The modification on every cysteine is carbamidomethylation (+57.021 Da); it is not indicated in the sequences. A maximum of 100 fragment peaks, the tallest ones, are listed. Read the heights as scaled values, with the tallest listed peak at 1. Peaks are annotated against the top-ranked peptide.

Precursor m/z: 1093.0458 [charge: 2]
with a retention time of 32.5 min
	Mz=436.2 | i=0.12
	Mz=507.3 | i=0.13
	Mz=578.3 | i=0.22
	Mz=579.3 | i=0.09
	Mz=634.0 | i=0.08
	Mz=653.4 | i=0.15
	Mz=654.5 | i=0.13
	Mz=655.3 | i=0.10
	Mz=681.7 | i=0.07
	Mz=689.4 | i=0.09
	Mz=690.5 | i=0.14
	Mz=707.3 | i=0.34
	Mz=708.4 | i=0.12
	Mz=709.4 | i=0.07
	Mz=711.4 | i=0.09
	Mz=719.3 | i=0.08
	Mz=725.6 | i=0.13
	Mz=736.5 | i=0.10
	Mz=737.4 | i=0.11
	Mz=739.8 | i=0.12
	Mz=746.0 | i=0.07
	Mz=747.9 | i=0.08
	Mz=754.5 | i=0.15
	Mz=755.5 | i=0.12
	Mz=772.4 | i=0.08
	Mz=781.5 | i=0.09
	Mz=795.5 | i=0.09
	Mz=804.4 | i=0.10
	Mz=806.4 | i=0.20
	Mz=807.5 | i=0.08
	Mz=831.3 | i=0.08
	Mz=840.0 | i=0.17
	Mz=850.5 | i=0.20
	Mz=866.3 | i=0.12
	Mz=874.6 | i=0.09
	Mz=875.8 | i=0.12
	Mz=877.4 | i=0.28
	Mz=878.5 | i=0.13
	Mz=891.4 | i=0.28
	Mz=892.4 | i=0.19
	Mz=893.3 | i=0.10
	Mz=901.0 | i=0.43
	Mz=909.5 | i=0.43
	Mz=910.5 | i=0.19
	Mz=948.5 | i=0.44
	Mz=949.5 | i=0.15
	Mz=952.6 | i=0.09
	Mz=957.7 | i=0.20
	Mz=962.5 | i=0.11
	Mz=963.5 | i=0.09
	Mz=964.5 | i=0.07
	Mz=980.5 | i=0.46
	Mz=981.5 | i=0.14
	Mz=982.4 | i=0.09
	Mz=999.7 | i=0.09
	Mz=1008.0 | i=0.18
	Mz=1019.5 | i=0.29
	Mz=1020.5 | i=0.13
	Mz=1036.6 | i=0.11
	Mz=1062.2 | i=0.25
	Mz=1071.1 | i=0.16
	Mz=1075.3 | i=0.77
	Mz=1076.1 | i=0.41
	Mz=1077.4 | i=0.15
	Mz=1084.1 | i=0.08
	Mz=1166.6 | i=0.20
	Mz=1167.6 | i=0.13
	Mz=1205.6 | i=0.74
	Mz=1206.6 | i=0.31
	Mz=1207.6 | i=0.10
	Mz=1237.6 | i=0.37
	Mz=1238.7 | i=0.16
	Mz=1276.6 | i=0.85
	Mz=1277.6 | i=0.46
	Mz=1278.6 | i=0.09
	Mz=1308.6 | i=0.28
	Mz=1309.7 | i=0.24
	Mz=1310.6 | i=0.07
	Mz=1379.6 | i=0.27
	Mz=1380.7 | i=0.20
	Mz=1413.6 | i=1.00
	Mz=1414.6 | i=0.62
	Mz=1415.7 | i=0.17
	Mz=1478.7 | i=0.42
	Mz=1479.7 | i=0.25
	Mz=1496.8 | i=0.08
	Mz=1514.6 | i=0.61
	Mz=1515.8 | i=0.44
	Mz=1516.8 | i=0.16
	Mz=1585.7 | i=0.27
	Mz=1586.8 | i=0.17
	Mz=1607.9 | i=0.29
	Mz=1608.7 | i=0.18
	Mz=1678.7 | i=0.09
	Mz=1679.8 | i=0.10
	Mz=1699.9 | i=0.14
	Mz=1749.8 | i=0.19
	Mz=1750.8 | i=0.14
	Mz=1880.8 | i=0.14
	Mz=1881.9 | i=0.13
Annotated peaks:
mz,ion
436.2,y4
507.3,y5 +A
578.3,y6 +A
707.3,y7 +E
806.4,y8 +V
877.4,y9 +A
948.5,y10 +A
1019.5,y11 +A
1205.6,y13 +DA
1276.6,y14 +A
1413.6,y15 +H
1514.6,y16 +T
1585.7,y17 +A
1699.9,y18 +N
850.5,y18 2+
901.0,y19 2+ +T
1008.0,y21 2+ +TL
1036.6,y22 2+ +G
772.4,b8
909.5,b9 +H
980.5,b10 +A
1166.6,b12 +DA
1237.6,b13 +A
1308.6,b14 +A
1379.6,b15 +A
1478.7,b16 +V
1607.9,b17 +E
1678.7,b18 +A
840.0,b18 2+
1749.8,b19 +A
1880.8,b20 +M
1496.8,y16-H2O
653.4,b7-H2O
891.4,b9-H2O
962.5,b10-H2O
1077.4,b11-H2O
1084.1,precursor-H2O 2+
579.3,y6 iso1
708.4,y7 iso1
807.5,y8 iso1
878.5,y9 iso1
910.5,b9 iso1
949.5,y10 iso1
981.5,b10 iso1
1020.5,y11 iso1
1167.6,b12 iso1
1206.6,y13 iso1
1238.7,b13 iso1
1277.6,y14 iso1
1309.7,b14 iso1
1380.7,b15 iso1
1414.6,y15 iso1
1479.7,b16 iso1
1515.8,y16 iso1
1586.8,y17 iso1
1608.7,b17 iso1
1679.8,b18 iso1
1750.8,b19 iso1
1881.9,b20 iso1
Match: LGTLTNATHADAAAAVEAAMSAK
Estimated probability: 0.99
Competing matches: none
Modifications: none | Precursor error: -3.4 ppm | Share of listed intensity explained: 74% | Cleavages seen: 18 of 22 | Protein's organism: Mycobacterium tuberculosis

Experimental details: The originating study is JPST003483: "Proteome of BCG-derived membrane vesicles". Sample organism: Mycobacterium tuberculosis variant bovis BCG. Conditions of this sample: strain: BCG; material: membrane vesicles; extract: SDS-PAGE in-gel tryptic digest. Proteins were cut into peptides with trypsin. Note that the instrument was LTQ Orbitrap Velos Pro. Fragment m/z values are accurate only to about 0.5.